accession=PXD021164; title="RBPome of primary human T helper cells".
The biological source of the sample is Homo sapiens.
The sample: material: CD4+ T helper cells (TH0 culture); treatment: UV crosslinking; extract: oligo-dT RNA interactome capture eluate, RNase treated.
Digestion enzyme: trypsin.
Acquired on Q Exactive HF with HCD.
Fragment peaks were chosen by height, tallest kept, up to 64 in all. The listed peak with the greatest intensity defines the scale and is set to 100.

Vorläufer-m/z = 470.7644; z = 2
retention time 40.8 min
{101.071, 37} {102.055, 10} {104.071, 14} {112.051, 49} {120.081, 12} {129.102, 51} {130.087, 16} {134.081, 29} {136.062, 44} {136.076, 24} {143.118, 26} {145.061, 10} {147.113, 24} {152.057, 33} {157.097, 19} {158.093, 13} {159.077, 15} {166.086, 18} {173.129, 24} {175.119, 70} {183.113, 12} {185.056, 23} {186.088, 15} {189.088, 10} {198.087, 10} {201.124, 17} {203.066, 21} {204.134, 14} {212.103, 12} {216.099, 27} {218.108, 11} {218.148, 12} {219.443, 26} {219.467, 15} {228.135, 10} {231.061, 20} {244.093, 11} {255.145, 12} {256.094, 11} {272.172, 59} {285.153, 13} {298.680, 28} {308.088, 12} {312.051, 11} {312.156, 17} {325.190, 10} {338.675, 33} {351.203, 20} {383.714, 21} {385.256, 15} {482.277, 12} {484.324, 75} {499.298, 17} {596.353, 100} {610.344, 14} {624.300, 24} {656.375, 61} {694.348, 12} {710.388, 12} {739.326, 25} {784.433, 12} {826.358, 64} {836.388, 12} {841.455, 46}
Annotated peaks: 101.071 Q immonium, 129.102 a2, 157.097 b2, 158.093 y1-NH3, 175.119 y1, 285.153 b3, 383.714 y6-H2O++, 484.324 y4, 656.375 y5, 784.433 y6, 841.455 y7
Candidate sequences:
  VGQD(+57.02)PVLR (90%)
Modified residues: carbamidomethylation on D4
Elemental formula: C40H69N13O13
Matched intensity: 27%
Bonds covered: 5 of 7
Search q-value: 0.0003
Protein match: Single-stranded DNA-binding protein, mitochondrial (SSBP1, Q04837)
Protein positions: 39-46
Neutral mass: 939.514 Da
Order not shown by the fragments: P5-L7